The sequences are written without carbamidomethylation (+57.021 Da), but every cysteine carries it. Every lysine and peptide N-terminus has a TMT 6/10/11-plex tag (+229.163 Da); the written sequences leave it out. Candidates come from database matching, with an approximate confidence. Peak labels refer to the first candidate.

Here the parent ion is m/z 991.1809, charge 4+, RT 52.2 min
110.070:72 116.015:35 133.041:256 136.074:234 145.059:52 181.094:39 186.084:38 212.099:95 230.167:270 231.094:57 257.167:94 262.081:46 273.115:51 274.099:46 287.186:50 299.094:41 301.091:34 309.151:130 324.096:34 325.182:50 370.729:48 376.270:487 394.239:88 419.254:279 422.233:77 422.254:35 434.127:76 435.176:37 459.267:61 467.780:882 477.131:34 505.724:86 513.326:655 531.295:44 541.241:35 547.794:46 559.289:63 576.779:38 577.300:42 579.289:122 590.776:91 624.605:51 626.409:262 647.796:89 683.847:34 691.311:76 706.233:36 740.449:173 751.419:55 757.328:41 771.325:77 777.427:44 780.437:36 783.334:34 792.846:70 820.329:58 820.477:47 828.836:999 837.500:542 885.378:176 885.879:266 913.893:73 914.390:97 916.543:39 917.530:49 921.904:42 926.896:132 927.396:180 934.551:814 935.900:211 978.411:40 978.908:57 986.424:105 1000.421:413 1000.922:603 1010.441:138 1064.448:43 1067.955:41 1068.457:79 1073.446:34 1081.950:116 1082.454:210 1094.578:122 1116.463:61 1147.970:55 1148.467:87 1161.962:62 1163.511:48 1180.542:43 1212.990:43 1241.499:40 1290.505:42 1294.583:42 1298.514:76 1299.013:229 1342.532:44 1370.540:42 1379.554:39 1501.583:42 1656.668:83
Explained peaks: 110.070 = Imm-H, 133.041 = Imm-C(cam), 136.074 = Imm-Y, 145.059 = int. SG, 186.084 = int. GQ, 212.099 = int. PN, 230.167 = tag ion, 231.094 = int. TE, 257.167 = y2++, 262.081 = int. CT, 273.115 = int. SGQ, 274.099 = int. TGD, 287.186 = b1+, 309.151 = int. PPN, 324.096 = int. YC, 325.182 = int. PNL, 370.729 = y4++, 376.270 = y1+, 419.254 = y5++, 422.233 = int. PPNL, 422.254 = a2+, 434.127 = int. CTGD, 459.267 = y6-NH3++, 467.780 = y6++, 477.131 = int. NSCD, 505.724 = b6++, 513.326 = y2+, 541.241 = b7++, 547.794 = y7++, 559.289 = int. PPNLH, 579.289 = b3+, 590.776 = b8++, 626.409 = y3+, 647.796 = b9++, 683.847 = y10++, 691.311 = b10++, 740.449 = y4+, 771.325 = b11++, 820.329 = b12-NH3++, 820.477 = y5-NH3+, 828.836 = b12++, 837.500 = y5+, 885.378 = b13++, 885.879 = b13++ isotope, 917.530 = y6-NH3+, 926.896 = b14-H2O++, 927.396 = b14-NH3++, 934.551 = y6+, 935.900 = b14++, 1000.421 = b15++, 1000.922 = b15++ isotope, 1010.441 = b6+, 1064.448 = b7-NH3+, 1073.446 = b16-NH3++, 1081.950 = b16++, 1082.454 = b16++ isotope, 1094.578 = y7+, 1161.962 = b17++, 1163.511 = b8-NH3+, 1180.542 = b8+, 1294.583 = b9+, 1298.514 = b20++, 1299.013 = b20++ isotope, 1370.540 = b22++, 1656.668 = b12+
Proposed sequence: GYECRDAVNSCDITEYCTGDSGQCPPNLHK
Assignment confidence: 99%
Precursor error: -15.0 ppm; Species: Mus musculus; Order not shown by the fragments: Y2-E3, C4-D6, T18-D20, S21-G22

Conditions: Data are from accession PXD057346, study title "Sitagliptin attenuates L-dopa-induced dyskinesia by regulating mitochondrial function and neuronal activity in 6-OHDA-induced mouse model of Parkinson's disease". Sample source (organism): Mus musculus. Sample details: run type: fraction series; material: striatum; mixed conditions: vehicle + L-dopa and sitagliptin + L-dopa; fraction: fraction 07. Protein cleavage by trypsin. The measurements used Orbitrap Exploris 240 as the mass spectrometer and HCD for fragmentation.